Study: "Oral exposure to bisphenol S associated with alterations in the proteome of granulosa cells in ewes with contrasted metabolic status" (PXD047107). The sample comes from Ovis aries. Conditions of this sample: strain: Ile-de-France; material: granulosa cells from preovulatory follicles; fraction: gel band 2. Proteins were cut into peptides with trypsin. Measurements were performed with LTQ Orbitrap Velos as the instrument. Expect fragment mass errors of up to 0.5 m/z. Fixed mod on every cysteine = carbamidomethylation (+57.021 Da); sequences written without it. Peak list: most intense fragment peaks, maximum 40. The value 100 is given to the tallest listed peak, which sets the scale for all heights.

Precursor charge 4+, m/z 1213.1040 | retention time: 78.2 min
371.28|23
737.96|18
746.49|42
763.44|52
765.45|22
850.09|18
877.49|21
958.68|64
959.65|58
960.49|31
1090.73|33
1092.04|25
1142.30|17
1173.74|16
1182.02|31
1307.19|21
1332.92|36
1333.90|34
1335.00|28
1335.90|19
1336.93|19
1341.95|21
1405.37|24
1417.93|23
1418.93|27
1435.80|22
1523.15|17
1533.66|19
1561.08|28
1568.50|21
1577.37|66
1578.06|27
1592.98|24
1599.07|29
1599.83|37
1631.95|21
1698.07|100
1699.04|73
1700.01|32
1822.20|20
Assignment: RPCFSDLTLDETYVPKPFDEKFFTFHADICTLPDTEKQIK (0.90)
Mods: only the fixed ones; Calculated mass: 4848.3455 Da; Intensity explained: 45%; Bond coverage: 10 of 39; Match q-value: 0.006; Order not shown by the fragments: R1-D6, L7-L9, D10-T12, P15-H26, D28-I29, C30-L32, P33-D34, T35-K40
Matched peaks:
371.28|23 = ?
737.96|18 = ?
746.49|42 = y6
763.44|52 = b6
765.45|22 = ?
850.09|18 = ?
877.49|21 = ?
958.68|64 = y8
959.65|58 = ?
960.49|31 = ?
1090.73|33 = b9
1092.04|25 = ?
1142.30|17 = ?
1173.74|16 = ?
1182.02|31 = ?
1307.19|21 = ?
1332.92|36 = y11
1333.90|34 = y11 isotope
1335.00|28 = ?
1335.90|19 = ?
1336.93|19 = ?
1341.95|21 = ?
1405.37|24 = ?
1417.93|23 = ?
1418.93|27 = b12-NH3
1435.80|22 = b12
1523.15|17 = ?
1533.66|19 = ?
1561.08|28 = y13
1568.50|21 = ?
1577.37|66 = ?
1578.06|27 = ?
1592.98|24 = ?
1599.07|29 = b13
1599.83|37 = ?
1631.95|21 = y14
1698.07|100 = b14
1699.04|73 = b14 isotope
1700.01|32 = ?
1822.20|20 = ?